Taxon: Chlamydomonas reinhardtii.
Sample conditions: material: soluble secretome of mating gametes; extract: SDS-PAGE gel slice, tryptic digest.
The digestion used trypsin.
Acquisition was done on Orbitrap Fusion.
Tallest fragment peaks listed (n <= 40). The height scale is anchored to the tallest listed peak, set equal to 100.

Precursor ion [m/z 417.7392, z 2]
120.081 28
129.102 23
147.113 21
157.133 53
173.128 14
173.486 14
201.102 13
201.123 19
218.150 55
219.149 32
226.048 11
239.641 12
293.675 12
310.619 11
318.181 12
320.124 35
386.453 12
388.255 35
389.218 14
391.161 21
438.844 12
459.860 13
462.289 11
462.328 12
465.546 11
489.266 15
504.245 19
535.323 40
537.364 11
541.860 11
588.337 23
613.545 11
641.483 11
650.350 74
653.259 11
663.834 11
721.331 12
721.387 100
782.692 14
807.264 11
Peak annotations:
mz,ion
120.081,imm(F)
129.102,y1-H2O+
147.113,y1+
157.133,a2+
201.123,y2-NH3+
218.150,y2+
318.181,internal-FGL
320.124,internal-DFG
388.255,y4+
389.218,internal-FGLA
391.161,internal-ADFG
504.245,b5+
535.323,y5+
650.350,y6+
721.387,y7+
Putative peptide: IADFGLAK
How sure: 0.99
Modifications: none
Elemental formula: C39H63N9O11
Calculated monoisotopic mass: 833.4647 Da
Cleavages seen: 7 of 7
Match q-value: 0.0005
Observed mass: 833.464 Da
Order taken from the database: none